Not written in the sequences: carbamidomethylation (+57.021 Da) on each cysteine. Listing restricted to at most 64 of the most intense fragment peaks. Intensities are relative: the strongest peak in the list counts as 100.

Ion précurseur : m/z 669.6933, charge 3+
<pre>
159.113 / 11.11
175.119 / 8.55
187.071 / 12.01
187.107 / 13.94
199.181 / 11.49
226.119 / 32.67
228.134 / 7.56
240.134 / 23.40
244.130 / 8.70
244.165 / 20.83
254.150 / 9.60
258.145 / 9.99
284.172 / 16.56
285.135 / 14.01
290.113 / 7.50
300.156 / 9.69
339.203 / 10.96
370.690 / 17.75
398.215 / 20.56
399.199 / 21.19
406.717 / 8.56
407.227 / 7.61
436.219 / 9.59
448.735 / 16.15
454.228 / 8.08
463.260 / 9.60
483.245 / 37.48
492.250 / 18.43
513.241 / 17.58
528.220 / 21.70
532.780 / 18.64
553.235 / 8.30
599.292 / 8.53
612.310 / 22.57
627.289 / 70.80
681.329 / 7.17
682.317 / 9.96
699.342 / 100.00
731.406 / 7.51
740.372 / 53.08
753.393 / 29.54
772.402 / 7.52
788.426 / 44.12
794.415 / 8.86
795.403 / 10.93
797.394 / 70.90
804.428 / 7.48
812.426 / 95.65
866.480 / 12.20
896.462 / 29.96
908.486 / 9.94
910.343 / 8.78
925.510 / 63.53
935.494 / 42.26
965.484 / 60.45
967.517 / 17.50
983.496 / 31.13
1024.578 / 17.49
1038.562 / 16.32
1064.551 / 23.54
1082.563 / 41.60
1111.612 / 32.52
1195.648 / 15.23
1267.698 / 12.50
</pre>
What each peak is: 284.172 y2 +HK, 398.215 y3 +N, 513.241 y4 +D, 612.310 y5 +V, 699.342 y6 +S, 812.426 y7 +L, 406.717 y7 2+, 925.510 y8 +L, 463.260 y8 2+, 1024.578 y9 +V, 1111.612 y10 +S, 1267.698 y12 +GV, 285.135 b2 +HF, 528.220 b4 +DQ, 627.289 b5 +V, 740.372 b6 +I, 370.690 b6 2+, 797.394 b7 +G, 399.199 b7 2+, 896.462 b8 +V, 448.735 b8 2+, 983.496 b9 +S, 492.250 b9 2+, 1082.563 b10 +V, 1195.648 b11 +L, 681.329 y6-H2O, 682.317 y6-NH3, 794.415 y7-H2O, 795.403 y7-NH3, 908.486 y8-NH3, 965.484 b9-H2O, 483.245 b9-H2O 2+, 1064.551 b10-H2O, 532.780 b10-H2O 2+, 599.292 a5, 159.113 int VS-CO, 187.107 int VS, 226.119 int GVS-H2O, 228.134 int QV, 244.130 int GVS
Plausible peptides:
#1 HFDQVIGVSVLLSVDNHK (prob. 99%)
Modifications: none; Chemical formula: C90H143N25O27; Calculated monoisotopic mass: 2006.0585 Da; Intensity explained: 76%; Cleavages seen: 14 of 17; Taxon: Cupriavidus necator; Residues whose order the peaks leave open: H1-F2, D3-Q4, H17-K18

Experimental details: Taxon: Cupriavidus necator H16. Proteolysis: trypsin. Instrument used: Q Exactive HF. Fragmentation used: HCD.